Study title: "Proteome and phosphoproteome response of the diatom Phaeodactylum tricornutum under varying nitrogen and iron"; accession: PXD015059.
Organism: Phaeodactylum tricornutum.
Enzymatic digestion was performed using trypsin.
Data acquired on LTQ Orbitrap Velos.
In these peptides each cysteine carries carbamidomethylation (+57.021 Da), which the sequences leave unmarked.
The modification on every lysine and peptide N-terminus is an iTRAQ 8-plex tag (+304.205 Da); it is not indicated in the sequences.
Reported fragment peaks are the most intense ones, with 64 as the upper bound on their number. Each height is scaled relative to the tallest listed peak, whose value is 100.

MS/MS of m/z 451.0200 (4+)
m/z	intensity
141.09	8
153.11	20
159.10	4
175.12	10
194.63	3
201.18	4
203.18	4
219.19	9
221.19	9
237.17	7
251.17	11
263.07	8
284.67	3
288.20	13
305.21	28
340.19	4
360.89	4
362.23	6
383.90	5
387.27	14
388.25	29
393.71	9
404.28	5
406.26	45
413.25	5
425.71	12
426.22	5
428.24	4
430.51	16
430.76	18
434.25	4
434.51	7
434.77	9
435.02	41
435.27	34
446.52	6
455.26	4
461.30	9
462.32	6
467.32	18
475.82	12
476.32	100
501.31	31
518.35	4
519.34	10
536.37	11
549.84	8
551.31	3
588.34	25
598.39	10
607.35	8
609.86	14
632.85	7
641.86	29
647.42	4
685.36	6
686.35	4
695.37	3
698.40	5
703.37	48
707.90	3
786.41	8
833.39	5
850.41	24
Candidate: TLKM(+15.99)DSNVLR (confidence 99%)
Monoisotopic mass: 1800.0389 Da
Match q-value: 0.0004
Organism: Phaeodactylum tricornutum
Assignments:
141.09	8	?
153.11	20	?
159.10	4	?
175.12	10	y1
194.63	3	?
201.18	4	?
203.18	4	?
219.19	9	?
221.19	9	?
237.17	7	?
251.17	11	?
263.07	8	int M(+15.99)D
284.67	3	?
288.20	13	y2
305.21	28	?
340.19	4	?
360.89	4	?
362.23	6	?
383.90	5	?
387.27	14	y3
388.25	29	?
393.71	9	y7-64^2
404.28	5	?
406.26	45	b1
413.25	5	?
425.71	12	y7^2
426.22	5	?
428.24	4	y8^3
430.51	16	?
430.76	18	?
434.25	4	?
434.51	7	?
434.77	9	?
435.02	41	parent-64^4
435.27	34	parent-64^4+i
446.52	6	parent-18^4
455.26	4	?
461.30	9	?
462.32	6	?
467.32	18	b3-18^2
475.82	12	?
476.32	100	b3^2
501.31	31	y4
518.35	4	?
519.34	10	b2
536.37	11	?
549.84	8	b4^2
551.31	3	?
588.34	25	y5
598.39	10	?
607.35	8	b5^2
609.86	14	y8-64^2
632.85	7	y8-18^2
641.86	29	y8^2
647.42	4	?
685.36	6	y6-18
686.35	4	y6-17
695.37	3	?
698.40	5	y9^2
703.37	48	y6
707.90	3	b7^2
786.41	8	y7-64
833.39	5	y7-17
850.41	24	y7